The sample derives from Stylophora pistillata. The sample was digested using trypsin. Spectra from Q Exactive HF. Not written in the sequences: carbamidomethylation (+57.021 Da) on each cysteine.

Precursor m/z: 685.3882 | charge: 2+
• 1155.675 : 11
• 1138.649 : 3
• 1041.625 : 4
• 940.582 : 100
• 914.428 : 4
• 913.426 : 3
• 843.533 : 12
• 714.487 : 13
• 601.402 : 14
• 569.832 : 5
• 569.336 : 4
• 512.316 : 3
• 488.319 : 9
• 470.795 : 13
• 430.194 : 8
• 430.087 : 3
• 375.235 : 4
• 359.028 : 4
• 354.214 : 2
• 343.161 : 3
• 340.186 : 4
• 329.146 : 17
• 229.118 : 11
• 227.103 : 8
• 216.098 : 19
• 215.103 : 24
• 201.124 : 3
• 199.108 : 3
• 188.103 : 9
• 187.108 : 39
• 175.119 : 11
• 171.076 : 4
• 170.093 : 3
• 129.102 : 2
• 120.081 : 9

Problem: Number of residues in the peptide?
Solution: 12 residues in total.

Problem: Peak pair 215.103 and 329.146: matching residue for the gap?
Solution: Difference 114.043, in line with asparagine (N) (residue mass 114.043).

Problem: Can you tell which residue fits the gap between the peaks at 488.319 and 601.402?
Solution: The step is 113.083; leucine or isoleucine (L/I) has residue mass 113.084 and matches it.

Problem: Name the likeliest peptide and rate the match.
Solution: DVNTPEIILTVR (almost certain)

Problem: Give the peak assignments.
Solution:
y8	940.582
a2	187.108
b2	215.103
int NT	216.098
b3	329.146
y5	601.402
y6	714.487
y8(2+)	470.795
y7	843.533
y1	175.119
y10	1155.675
y4	488.319
int NT-CO	188.103
int PE	227.103
b4	430.194
y10-NH3(2+)	569.832
y9	1041.625
int PEI	340.186
y10-H2O(2+)	569.336
y3	375.235
y10-NH3	1138.649
y9-H2O(2+)	512.316
int TV	201.124
int TP	199.108

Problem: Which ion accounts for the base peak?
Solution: The signal at m/z 940.582 corresponds to y8, namely the last 8 residues (PEIILTVR), charge 1+.

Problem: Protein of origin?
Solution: Protocadherin Fat 4 (FAT4, A0A2B4T2G2), residues 205 to 216.